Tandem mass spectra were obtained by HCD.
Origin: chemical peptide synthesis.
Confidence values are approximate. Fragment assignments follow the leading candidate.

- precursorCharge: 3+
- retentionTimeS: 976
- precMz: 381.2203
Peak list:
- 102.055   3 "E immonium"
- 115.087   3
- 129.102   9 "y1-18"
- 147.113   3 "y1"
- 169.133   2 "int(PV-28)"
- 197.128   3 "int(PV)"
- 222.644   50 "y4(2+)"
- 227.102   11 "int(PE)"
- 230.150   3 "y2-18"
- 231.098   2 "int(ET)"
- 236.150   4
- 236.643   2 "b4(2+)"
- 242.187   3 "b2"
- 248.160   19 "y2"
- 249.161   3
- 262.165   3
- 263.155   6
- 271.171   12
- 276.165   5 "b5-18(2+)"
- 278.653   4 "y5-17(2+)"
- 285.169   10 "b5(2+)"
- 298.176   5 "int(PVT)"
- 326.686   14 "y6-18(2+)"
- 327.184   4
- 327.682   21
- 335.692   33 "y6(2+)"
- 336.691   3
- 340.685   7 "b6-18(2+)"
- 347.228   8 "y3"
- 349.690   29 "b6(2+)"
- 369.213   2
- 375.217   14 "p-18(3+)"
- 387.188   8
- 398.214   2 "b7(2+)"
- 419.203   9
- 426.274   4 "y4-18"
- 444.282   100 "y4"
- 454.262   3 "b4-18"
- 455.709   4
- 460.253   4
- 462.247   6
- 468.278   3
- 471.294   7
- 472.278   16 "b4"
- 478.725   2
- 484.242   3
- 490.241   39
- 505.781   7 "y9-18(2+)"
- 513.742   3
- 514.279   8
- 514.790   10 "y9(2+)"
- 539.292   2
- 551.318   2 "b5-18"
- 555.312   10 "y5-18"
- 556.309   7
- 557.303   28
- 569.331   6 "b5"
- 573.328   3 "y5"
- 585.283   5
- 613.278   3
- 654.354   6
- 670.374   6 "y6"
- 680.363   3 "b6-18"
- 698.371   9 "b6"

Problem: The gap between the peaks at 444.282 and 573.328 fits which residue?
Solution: Gap 129.046: glutamate (E), residue mass 129.043.

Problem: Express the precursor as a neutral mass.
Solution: 1140.639 Da, which is the difference m/z − 1.00728 multiplied by 3.

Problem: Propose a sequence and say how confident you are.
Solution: {"LKETPEPVTK": "99%"}